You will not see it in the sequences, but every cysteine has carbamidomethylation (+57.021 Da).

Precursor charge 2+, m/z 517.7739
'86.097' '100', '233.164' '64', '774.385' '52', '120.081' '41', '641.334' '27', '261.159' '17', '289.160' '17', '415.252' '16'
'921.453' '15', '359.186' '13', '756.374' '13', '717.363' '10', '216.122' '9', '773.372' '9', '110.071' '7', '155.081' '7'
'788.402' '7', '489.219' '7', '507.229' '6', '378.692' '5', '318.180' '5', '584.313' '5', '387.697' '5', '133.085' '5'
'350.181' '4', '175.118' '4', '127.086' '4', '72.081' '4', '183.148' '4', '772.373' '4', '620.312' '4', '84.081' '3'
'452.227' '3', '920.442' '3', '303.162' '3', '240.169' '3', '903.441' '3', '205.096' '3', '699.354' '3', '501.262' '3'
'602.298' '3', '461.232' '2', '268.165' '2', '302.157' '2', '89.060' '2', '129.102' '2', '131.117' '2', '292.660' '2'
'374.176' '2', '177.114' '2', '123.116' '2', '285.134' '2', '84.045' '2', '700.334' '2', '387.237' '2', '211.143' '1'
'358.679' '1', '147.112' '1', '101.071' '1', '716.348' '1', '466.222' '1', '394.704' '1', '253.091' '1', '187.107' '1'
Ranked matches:
- IFGPIW[+31.9898]NR (90%)
Elemental formula: C49H71N13O12; Calculated monoisotopic mass: 1033.5345 Da; Precursor mass error: -1.2 ppm; Explained intensity: 70%; Bond coverage: 7 of 7; Source protein: Glucose-6-phosphate 1-dehydrogenase (G6PD, P11413); Neutral mass: 1033.533 Da; Stretches of unproven order: none
Peak assignments: 86.097 imm. L/I; 120.081 imm. F; 127.086 int. GP-CO; 155.081 int. GP; 175.118 y1; 183.148 int. PI-CO; 205.096 int. FG; 211.143 int. PI; 233.164 a2; 261.159 b2; 268.165 int. GPI; 289.160 y2; 318.180 b3; 359.186 y5++; 387.697 y6++; 461.232 y7++; 489.219 y3-H2O; 507.229 y3; 602.298 y4-H2O; 620.312 y4; 700.334 y5-NH3; 717.363 y5; 774.385 y6; 921.453 y7

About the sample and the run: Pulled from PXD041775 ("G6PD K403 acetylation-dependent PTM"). The sample analysed here came from Homo sapiens. The sample: strain: HEK293T; material: immunoprecipitated Flag-tagged G6PD (gel band); extract: anti-Flag immunoprecipitation, in-gel tryptic digest. Proteins were subjected to digestion with trypsin. How were the spectra acquired? On Q Exactive, using HCD.